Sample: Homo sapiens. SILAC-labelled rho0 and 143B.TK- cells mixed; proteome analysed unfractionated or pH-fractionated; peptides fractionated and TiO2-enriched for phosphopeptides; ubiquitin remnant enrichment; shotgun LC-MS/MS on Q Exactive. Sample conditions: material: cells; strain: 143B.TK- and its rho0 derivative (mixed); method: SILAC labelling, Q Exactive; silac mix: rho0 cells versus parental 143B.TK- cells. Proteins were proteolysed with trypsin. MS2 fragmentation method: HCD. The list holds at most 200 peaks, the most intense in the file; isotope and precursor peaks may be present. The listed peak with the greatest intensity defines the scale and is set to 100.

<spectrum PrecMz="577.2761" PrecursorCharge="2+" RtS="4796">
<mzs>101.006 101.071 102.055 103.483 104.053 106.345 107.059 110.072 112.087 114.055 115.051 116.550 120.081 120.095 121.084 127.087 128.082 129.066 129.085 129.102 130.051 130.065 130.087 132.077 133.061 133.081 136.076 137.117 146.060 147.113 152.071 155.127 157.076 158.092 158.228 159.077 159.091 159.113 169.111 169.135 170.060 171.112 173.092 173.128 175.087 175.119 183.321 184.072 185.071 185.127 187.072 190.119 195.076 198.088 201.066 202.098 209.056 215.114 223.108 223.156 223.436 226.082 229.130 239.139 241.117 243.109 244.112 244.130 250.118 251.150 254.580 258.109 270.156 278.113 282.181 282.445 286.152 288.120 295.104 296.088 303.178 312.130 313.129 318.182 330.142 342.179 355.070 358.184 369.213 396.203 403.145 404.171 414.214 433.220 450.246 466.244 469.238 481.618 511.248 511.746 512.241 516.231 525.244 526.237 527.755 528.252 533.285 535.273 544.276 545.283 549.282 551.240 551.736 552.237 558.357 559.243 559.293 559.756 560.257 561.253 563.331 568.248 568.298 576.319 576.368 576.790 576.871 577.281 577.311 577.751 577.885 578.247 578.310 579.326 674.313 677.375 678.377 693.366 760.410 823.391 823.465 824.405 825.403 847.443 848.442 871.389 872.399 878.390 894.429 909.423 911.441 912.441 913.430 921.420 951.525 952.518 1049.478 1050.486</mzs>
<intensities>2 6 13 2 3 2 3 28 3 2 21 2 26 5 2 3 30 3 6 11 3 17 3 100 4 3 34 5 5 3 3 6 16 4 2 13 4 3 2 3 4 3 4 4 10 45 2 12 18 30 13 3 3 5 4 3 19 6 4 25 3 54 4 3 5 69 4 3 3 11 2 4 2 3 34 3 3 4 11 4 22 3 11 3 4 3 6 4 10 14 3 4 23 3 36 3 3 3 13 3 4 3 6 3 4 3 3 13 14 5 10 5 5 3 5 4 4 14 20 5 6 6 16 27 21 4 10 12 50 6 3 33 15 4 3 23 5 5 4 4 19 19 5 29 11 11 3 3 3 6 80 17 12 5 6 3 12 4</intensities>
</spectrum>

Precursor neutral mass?
Taking the proton mass 1.00728 off the m/z and then multiplying by 2 gives 1152.538 Da.

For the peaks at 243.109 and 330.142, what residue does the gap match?
The interval measures 87.033 and matches serine (S), residue mass 87.032.

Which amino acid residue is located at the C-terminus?
R (arginine).

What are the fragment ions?
175.119 = y1 +R; 303.178 = y2 +Q; 450.246 = y3 +F; 563.331 = y4 +L; 677.375 = y5 +N; 824.405 = y6 +M[Oxidation]; 911.441 = y7 +S; 243.109 = b2 +NQ; 330.142 = b3 +S; 158.092 = y1-17; 286.152 = y2-17; 433.220 = y3-17; 760.410 = y6-64; 847.443 = y7-64; 511.248 = y8-18^2; 226.082 = b2-17; 312.130 = b3-18; 215.114 = a2; 101.071 = imm(Q); 104.053 = imm(M); 112.087 = imm(R-17); 120.081 = imm(F); 121.084 = imm(F) isotope; 244.112 = b2 isotope; 511.746 = y8-18^2 isotope; 678.377 = y5 isotope; 825.403 = y6 isotope; 848.442 = y7-64 isotope; 912.441 = y7 isotope

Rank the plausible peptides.
NQSM[Oxidation]NLFQR [0.99]

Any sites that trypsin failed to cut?
No.